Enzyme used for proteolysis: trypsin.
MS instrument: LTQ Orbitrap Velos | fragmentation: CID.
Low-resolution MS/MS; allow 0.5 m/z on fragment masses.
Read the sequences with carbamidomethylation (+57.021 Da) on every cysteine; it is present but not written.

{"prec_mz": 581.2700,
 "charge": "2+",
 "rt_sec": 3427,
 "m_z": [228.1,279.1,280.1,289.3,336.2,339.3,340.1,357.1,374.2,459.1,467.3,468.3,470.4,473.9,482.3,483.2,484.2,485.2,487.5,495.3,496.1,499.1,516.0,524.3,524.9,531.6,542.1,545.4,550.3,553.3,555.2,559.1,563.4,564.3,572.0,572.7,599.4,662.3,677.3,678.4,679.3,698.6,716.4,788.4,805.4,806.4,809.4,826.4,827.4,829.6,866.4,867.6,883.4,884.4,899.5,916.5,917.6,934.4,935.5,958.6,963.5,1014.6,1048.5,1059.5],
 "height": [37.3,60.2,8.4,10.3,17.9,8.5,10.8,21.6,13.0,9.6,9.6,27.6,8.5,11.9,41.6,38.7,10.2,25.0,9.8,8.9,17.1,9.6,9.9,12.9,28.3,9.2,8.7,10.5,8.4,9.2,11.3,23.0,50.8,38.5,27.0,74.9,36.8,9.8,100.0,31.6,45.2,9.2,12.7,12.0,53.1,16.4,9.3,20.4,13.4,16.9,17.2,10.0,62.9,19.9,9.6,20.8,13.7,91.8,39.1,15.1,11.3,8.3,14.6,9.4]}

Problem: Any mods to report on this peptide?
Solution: No modification to report.

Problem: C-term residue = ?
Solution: The residue is tyrosine (Y).

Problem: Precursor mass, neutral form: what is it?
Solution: 1160.525 Da; that is (m/z − 1.00728) times 2.

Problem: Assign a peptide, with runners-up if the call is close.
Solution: LNEQGHFGPY
Estimated probability: 99%

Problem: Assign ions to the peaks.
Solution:
b(2)	228.1
y(2)	279.1
y(3)	336.2
y(6) 2+ or b(3)-H2O	339.3
b(3)-NH3	340.1
b(3)	357.1
b(4)-H2O	467.3
b(4)	485.2
b(5)-H2O	524.3
y(9) 2+	524.9
parent-H2O 2+	572.7
b(6)-NH3	662.3
y(6)	677.3
y(6) isotope	678.4
b(6)	679.3
y(7)	805.4
y(7) isotope	806.4
b(7)-NH3	809.4
b(7)	826.4
b(7) isotope	827.4
b(8)-NH3	866.4
b(8)	883.4
b(8) isotope	884.4
y(8)	934.4
y(8) isotope	935.5
b(9)-NH3	963.5
y(9)	1048.5

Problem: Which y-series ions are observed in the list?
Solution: y2, y3, y6, y7, y8 and y9.

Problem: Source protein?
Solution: Type 1 encapsulin shell protein EncA (encA, Q1D6H4), residues 172 to 181.

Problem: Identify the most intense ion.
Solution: m/z 677.3 = y(6); the last 6 residues (GHFGPY), charge 1+.